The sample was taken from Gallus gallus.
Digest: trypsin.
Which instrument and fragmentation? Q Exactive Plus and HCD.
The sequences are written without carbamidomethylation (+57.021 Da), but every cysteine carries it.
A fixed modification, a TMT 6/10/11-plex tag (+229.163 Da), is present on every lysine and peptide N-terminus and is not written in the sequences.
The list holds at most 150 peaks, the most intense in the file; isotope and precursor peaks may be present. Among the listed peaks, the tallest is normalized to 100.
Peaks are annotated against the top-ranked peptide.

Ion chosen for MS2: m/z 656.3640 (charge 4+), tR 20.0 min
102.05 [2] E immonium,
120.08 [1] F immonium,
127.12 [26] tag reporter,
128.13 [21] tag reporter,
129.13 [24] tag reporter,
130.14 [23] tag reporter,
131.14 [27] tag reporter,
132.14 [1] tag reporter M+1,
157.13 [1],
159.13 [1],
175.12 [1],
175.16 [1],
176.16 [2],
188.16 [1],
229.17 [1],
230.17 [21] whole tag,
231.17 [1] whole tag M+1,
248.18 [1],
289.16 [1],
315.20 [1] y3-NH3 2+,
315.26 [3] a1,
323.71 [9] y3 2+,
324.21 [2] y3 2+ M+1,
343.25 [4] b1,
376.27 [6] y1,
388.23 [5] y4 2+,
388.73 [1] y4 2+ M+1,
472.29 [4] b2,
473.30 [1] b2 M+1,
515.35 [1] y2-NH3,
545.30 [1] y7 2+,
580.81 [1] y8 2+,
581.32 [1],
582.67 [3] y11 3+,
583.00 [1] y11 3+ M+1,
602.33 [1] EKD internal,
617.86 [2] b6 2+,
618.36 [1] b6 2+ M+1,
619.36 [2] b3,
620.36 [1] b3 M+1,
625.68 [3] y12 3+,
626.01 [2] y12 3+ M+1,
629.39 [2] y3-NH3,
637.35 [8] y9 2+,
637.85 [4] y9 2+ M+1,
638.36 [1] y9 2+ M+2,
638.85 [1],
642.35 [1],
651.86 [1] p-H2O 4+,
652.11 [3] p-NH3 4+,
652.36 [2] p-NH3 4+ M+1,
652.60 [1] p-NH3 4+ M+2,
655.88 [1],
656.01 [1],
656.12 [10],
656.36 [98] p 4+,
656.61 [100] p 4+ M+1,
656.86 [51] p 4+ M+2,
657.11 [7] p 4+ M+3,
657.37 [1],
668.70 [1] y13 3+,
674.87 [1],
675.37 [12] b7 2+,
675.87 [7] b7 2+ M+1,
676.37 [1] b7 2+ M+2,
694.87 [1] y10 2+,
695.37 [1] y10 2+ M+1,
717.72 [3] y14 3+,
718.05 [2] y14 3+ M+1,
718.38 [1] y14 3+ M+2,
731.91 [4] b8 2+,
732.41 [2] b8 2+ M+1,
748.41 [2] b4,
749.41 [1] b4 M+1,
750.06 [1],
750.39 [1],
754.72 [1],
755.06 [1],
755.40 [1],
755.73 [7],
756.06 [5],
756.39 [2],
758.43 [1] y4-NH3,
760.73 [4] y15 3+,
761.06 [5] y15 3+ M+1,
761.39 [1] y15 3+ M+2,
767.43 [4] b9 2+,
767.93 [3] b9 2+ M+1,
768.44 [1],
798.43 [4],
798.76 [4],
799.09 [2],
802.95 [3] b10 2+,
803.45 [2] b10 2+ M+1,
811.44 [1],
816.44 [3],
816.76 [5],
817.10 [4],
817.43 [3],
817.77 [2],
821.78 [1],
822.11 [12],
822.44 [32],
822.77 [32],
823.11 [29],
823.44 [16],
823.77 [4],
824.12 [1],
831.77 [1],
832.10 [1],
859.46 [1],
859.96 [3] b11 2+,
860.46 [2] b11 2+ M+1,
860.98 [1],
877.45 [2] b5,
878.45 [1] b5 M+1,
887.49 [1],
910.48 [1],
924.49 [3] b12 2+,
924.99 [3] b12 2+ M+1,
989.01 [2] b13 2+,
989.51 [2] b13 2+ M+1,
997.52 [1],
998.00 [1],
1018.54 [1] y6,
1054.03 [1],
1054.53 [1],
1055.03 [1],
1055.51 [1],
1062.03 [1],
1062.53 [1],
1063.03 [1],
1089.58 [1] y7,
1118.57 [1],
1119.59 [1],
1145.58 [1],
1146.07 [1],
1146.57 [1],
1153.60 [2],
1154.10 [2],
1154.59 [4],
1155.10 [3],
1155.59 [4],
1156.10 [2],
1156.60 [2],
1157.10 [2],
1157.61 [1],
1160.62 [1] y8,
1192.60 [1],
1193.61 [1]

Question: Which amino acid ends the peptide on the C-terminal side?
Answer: Lysine (K).

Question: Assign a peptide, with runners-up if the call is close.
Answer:
1) IEFEEKDIAANEENRK: 0.99

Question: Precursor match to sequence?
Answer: The computed m/z is 656.3640; the error is therefore 0.0 ppm.

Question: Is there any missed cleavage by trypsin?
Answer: missed=2; after K6 and R15.

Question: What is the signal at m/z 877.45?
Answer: The ion b5 gives the peak at m/z 877.45; it corresponds to the first 5 residues (IEFEE), charge 1+.